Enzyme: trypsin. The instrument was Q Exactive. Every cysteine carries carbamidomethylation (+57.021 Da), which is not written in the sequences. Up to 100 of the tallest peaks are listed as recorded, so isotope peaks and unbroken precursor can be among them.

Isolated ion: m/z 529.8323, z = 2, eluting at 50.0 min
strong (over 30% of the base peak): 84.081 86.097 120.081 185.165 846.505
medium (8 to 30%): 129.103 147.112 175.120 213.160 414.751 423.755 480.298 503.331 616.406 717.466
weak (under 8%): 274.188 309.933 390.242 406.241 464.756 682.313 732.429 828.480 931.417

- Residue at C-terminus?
  Arginine, R.

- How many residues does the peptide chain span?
  Peptide length = 9 residues.

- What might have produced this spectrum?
  * VIETLLSKR (prob. 0.99)

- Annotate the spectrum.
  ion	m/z
y1	175.120
y3	390.242
y4	503.331
y5	616.406
y6	717.466
y7	846.505
y7++	423.755
y8++	480.298
b2	213.160
y7-H2O++	414.751
a2	185.165
immonium K-NH3	84.081
immonium L/I	86.097

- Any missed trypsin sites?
  1 skipped, after K8.